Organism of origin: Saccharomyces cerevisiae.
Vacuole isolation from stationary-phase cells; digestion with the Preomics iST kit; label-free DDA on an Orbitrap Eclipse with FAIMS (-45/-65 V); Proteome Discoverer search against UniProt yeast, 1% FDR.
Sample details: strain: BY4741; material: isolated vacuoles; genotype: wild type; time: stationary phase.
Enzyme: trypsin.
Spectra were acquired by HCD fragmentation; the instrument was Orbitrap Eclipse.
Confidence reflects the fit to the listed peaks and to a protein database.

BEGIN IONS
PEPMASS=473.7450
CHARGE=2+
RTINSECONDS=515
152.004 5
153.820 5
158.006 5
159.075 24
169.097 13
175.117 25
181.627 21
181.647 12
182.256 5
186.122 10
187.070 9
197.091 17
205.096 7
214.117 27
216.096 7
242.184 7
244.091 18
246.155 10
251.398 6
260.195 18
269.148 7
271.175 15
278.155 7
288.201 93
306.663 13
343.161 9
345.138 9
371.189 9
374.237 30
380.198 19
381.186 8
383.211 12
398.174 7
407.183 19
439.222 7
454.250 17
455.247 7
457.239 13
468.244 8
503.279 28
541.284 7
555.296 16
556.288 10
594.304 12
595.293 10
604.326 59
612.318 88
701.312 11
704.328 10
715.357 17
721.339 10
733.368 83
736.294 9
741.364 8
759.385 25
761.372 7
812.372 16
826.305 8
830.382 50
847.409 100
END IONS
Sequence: VNETENLK (confidence 99%)
Explained intensity: 41%
Species: Saccharomyces cerevisiae
Observed mass: 945.475 Da
Order taken from the database: L7-K8
Fragment assignments:
- 260.195: y2
- 374.237: y3
- 503.279: y4
- 604.326: y5
- 733.368: y6
- 847.409: y7
- 214.117: b2
- 343.161: b3
- 242.184: y2-H2O
- 715.357: y6-H2O
- 830.382: y7-NH3
- 197.091: b2-NH3
- 186.122: a2
- 345.138: NET internal